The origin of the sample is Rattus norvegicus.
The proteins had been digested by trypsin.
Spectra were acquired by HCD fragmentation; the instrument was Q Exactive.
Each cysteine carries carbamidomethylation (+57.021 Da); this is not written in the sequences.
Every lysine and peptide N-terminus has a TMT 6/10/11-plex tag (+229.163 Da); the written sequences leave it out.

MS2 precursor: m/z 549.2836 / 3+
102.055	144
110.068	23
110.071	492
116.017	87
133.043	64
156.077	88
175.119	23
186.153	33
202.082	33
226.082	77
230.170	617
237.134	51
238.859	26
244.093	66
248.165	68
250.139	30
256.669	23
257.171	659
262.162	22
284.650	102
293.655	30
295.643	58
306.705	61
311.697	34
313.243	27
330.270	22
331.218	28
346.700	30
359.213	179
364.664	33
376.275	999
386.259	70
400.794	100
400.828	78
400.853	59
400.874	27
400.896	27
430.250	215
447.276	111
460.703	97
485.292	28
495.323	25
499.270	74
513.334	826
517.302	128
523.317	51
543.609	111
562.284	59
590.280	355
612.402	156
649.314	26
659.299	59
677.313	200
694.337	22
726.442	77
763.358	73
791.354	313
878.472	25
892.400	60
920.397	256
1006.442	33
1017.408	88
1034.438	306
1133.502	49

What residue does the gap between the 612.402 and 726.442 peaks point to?
The gap comes to 114.040. The residue that fits is asparagine (N), residue mass 114.043.

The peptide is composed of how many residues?
Its length is 10 residues.

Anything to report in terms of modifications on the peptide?
The answer is no.

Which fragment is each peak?
102.055 (imm. E), 110.071 (imm. H), 133.043 (imm. C(cam)), 202.082 (int. SN), 226.082 (int. NE-18), 230.170 (intact tag), 237.134 (int. VH), 244.093 (int. NE), 257.171 (y2^2), 306.705 (y3^2), 331.218 (a1), 359.213 (b1), 376.275 (y1), 430.250 (b2), 495.323 (y2-18), 513.334 (y2), 543.609 (p-17^3), 562.284 (a3), 590.280 (b3), 612.402 (y3), 649.314 (a4), 659.299 (b4-18), 677.313 (b4), 726.442 (y4), 763.358 (a5), 791.354 (b5), 892.400 (a6), 920.397 (b6), 1006.442 (a7), 1017.408 (b7-17), 1034.438 (b7), 1133.502 (b8)

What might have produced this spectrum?
EACSNENVHK
Confidence: 99%